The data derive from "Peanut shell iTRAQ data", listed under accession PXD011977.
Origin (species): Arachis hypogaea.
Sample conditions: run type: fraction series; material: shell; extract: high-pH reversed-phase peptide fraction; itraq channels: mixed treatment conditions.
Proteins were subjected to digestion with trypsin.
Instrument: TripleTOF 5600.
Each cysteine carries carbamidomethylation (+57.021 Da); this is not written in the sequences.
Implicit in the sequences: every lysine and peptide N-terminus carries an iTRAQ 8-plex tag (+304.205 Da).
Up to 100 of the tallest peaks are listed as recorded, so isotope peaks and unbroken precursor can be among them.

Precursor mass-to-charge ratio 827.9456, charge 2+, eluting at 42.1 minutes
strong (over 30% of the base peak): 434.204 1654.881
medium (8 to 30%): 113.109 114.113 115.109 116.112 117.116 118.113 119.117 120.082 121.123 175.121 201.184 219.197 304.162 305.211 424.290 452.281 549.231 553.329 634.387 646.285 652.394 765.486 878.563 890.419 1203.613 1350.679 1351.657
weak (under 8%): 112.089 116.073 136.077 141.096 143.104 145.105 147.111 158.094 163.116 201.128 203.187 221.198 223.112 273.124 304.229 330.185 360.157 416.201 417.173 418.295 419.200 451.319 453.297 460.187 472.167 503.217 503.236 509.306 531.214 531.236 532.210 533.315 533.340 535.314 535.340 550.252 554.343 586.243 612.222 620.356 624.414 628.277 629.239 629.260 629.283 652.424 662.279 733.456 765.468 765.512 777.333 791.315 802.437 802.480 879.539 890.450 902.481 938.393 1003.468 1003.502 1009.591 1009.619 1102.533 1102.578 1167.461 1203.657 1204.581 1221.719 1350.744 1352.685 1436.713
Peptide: FTVLLMPN[+0.9840]GSDR (0.99)
PTMs: deamidation on N8
Chemical formula: C66[13C]7H119N18[15N]O22S
Calculated mass: 1653.8703 Da
Precursor mass error: +3.8 ppm
Cleavages seen: 9 of 11
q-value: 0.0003
Neutral mass: 1653.877 Da
Residues whose order the peaks leave open: G9-D11
Fragment matches: 112.09 -> R-NH3 immonium | 113.11 -> reporter | 114.11 -> reporter | 115.11 -> reporter | 116.11 -> reporter | 117.12 -> reporter | 118.11 -> reporter | 119.12 -> reporter | 158.09 -> y(1)-NH3 | 175.12 -> y(1) | 273.12 -> y(2)-NH3 | 360.16 -> y(3)-NH3 | 417.17 -> y(4)-NH3 | 424.29 -> a(1) | 434.20 -> y(4) | 452.28 -> b(1) | 531.21 -> y(5)-H2O | 532.21 -> y(5)-NH3 | 535.31 -> b(2)-H2O | 549.23 -> y(5) | 553.33 -> b(2) | 624.41 -> a(3) | 628.28 -> y(6)-H2O | 629.26 -> y(6)-NH3 | 634.39 -> b(3)-H2O | 646.29 -> y(6) | 652.39 -> b(3) | 765.49 -> b(4) | 777.33 -> y(7) | 878.56 -> b(5) | 890.42 -> y(8) | 1003.50 -> y(9) | 1009.62 -> b(6) | 1102.58 -> y(10) | 1203.61 -> y(11) | 1203.66 -> b(8)-H2O | 1221.72 -> b(8) | 1654.88 -> p